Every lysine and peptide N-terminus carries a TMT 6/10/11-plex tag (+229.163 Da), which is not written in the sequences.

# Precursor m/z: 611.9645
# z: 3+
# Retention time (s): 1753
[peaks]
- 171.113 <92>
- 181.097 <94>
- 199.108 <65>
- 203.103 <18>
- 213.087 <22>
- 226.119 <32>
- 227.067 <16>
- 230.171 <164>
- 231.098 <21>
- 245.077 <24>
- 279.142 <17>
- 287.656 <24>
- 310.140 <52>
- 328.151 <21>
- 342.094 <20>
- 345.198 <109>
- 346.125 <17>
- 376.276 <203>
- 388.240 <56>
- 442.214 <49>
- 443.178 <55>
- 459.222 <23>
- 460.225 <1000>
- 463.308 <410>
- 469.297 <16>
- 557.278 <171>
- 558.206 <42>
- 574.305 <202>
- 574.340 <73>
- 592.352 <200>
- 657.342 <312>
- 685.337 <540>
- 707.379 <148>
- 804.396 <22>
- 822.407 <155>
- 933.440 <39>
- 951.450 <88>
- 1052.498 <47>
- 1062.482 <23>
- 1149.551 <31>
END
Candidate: DDPQPTEDDESK, probability 0.99
Modifications: only the fixed ones
Theoretical neutral mass: 1832.8682 Da
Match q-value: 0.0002
Taxon: Drosophila melanogaster
Neutral mass: 1832.872 Da
Fragment annotation: {"171.113": "int(PT-CO)", "181.097": "int(PT-H2O)", "199.108": "int(PT)", "203.103": "int(TE-CO)", "213.087": "int(DP)", "226.119": "int(PQ)", "227.067": "int(ED-H2O)", "230.171": "cleaved tag", "231.098": "int(TE)", "245.077": "int(ED)", "310.140": "int(PTE-H2O)", "328.151": "int(PTE)", "345.198": "b(1)+", "346.125": "int(TED)", "376.276": "y(1)+", "442.214": "b(2)-H2O+", "443.178": "int(PTED)", "460.225": "b(2)+", "463.308": "y(2)+", "557.278": "b(3)+", "558.206": "int(PTEDD)", "574.340": "y(3)-H2O+", "592.352": "y(3)+", "657.342": "a(4)+", "685.337": "b(4)+", "707.379": "y(4)+", "804.396": "y(5)-H2O+", "822.407": "y(5)+", "933.440": "y(6)-H2O+", "951.450": "y(6)+", "1052.498": "y(7)+", "1149.551": "y(8)+"}

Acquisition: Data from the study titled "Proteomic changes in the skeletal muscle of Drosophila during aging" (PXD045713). Sample source (organism): Drosophila melanogaster. The sample: run type: fraction series; strain: w1118; material: thorax (skeletal muscle), male; mixed conditions: age 1 week and 8 weeks; fraction: 8. The proteins underwent trypsin digestion. Acquisition details: instrument Orbitrap Fusion, fragmentation HCD.